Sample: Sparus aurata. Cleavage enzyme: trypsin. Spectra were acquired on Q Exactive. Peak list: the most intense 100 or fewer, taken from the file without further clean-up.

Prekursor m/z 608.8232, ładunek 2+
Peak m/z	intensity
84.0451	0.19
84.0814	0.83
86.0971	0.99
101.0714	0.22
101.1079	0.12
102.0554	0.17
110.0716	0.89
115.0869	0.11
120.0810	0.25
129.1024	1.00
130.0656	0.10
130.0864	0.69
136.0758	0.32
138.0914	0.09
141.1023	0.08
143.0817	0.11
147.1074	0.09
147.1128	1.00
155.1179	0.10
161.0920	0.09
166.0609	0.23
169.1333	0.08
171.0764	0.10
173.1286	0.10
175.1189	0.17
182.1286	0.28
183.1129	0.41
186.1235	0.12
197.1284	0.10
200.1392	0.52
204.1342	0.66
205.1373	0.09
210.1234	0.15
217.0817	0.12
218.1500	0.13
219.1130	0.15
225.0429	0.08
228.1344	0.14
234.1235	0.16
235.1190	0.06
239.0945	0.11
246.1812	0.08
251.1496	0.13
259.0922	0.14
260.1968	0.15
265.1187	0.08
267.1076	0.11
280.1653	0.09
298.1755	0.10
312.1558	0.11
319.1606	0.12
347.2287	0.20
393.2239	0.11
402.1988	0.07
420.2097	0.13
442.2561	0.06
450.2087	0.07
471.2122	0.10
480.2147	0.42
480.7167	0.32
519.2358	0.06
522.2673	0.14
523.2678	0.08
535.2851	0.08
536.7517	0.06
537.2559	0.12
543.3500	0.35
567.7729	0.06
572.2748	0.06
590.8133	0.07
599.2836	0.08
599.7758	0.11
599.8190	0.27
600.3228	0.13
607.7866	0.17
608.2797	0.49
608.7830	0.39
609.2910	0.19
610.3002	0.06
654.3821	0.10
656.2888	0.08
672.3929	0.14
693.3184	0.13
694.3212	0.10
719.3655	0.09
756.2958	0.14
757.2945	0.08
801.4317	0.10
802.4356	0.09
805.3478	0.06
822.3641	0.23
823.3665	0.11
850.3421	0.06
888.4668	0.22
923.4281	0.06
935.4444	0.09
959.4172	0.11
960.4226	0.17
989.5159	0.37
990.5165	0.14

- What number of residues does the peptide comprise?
  Residues: 11.

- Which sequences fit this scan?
  QVTSEEPVTVK
Probability: 0.99

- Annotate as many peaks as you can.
  84.0451 → imm(E-H2O)
84.0814 → imm(K-NH3)
101.0714 → a1
101.1079 → imm(K)
102.0554 → imm(E)
129.1024 → y1-H2O
130.0864 → y1-NH3
147.1128 → y1
200.1392 → a2
210.1234 → b2-H2O
228.1344 → b2
246.1812 → y2
280.1653 → int. PVT-H2O
298.1755 → int. PVT
312.1558 → b3-NH3
347.2287 → y3
543.3500 → y5
599.8190 → prec-H2O^2
600.3228 → prec-H2O^2 13C
654.3821 → y6-H2O
656.2888 → b6-H2O
672.3929 → y6
801.4317 → y7
802.4356 → y7 13C
888.4668 → y8
989.5159 → y9
990.5165 → y9 13C
Another precursor seems to contribute: AAIHESWTDGK [z=2] - b2 143.0817, y2 204.1342, y3 319.1606, b4 393.2239, y4 420.2097, b5 522.2673, y6 693.3184, y7 822.3641, y8 959.4172